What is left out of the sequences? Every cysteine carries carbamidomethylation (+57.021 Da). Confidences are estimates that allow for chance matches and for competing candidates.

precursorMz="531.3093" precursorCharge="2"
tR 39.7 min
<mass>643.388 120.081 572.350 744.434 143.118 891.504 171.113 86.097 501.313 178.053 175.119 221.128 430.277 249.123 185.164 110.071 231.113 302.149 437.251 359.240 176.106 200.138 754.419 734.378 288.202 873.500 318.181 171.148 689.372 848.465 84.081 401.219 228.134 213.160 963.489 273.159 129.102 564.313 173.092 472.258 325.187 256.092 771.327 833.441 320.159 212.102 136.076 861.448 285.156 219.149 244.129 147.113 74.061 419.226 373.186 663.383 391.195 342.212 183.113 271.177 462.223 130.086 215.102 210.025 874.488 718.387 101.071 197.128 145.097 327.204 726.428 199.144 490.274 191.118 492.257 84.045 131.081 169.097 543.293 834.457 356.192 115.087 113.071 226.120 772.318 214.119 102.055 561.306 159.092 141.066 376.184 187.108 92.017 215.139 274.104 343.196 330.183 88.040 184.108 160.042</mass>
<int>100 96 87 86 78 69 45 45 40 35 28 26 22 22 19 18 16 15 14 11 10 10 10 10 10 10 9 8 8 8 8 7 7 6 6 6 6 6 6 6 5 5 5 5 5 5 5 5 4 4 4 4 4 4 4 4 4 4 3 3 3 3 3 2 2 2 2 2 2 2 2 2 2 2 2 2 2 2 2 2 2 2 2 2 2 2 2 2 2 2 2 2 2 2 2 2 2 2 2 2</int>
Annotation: 175.119 -> y1 | 288.202 -> y2 | 359.240 -> y3 | 430.277 -> y4 | 501.313 -> y5 | 572.350 -> y6 | 643.388 -> y7 | 744.434 -> y8 | 891.504 -> y9 | 171.113 -> b2 | 318.181 -> b3 | 419.226 -> b4 | 561.306 -> b6 | 271.177 -> y2-NH3 | 342.212 -> y3-NH3 | 726.428 -> y8-H2O | 873.500 -> y9-H2O | 437.251 -> y9-H2O++ | 401.219 -> b4-H2O | 472.258 -> b5-H2O | 543.293 -> b6-H2O | 143.118 -> a2 | 145.097 -> internal TA-CO | 173.092 -> internal TA | 214.119 -> internal AAA | 221.128 -> internal FT-CO | 226.120 -> internal TAA-H2O | 231.113 -> internal FT-H2O | 244.129 -> internal TAA | 249.123 -> internal FT | 285.156 -> internal AAAA | 302.149 -> internal FTA-H2O | 320.159 -> internal FTA | 327.204 -> internal AAAI | 391.195 -> internal FTAA | 74.061 -> imm T | 86.097 -> imm L/I | 120.081 -> imm F
ID: AVFTAAAAAIR
Probability correct: 99%
Competing matches: -
PTMs: none | Elemental formula: C48H80N14O13 | Calculated monoisotopic mass: 1060.6029 Da | Precursor error: +1.1 ppm | Bonds covered: 9 of 10 | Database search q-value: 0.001 | Observed mass: 1060.604 Da

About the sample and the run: Species: Amycolatopsis mediterranei S699. Conditions of this sample: material: cells. Digestion protease: trypsin. Instrument for these spectra: Q Exactive.